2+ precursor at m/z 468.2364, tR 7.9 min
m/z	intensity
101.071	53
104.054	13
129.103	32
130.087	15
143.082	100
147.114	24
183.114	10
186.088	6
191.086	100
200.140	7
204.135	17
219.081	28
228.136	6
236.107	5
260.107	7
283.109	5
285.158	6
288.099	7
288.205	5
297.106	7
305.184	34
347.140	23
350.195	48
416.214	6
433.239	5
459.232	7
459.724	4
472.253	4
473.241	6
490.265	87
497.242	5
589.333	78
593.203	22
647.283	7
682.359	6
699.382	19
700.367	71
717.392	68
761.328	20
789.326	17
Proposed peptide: SMQVGQTGK
Confidence: very strong, 99%
Precursor error: +4.3 ppm; Bond coverage: 7 of 8; Precursor neutral mass: 934.458 Da; Termini: one end was not made by the enzyme; Residues the ladder does not order: S1-M2
Marked peaks: 147.114 [y1], 204.135 [y2], 305.184 [y3], 433.239 [y4], 490.265 [y5], 589.333 [y6], 717.392 [y7], 219.081 [b2], 347.140 [b3], 129.103 [y1-H2O], 130.087 [y1-NH3], 416.214 [y4-NH3], 472.253 [y5-H2O], 473.241 [y5-NH3], 699.382 [y7-H2O], 700.367 [y7-NH3], 350.195 [y7-H2O(2+)], 191.086 [a2], 459.232 [precursor-H2O(2+)], 459.724 [precursor-NH3(2+)], 186.088 [GQ internal], 200.140 [QV-CO internal], 228.136 [QV internal], 260.107 [MQ internal], 285.158 [QVG internal], 101.071 [imm(Q)], 104.054 [imm(M)]

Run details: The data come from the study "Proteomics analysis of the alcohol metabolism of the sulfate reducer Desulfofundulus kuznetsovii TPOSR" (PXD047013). Sample organism: Desulfofundulus sp. TPOSR. Experimental condition: strain: TPOSR (DSM 110707); genome: GCF_011393055.1; material: cells; time: mid-exponential phase. The protein sample was treated with trypsin for digestion. MS2 spectra: HCD, acquired on Orbitrap Exploris 480.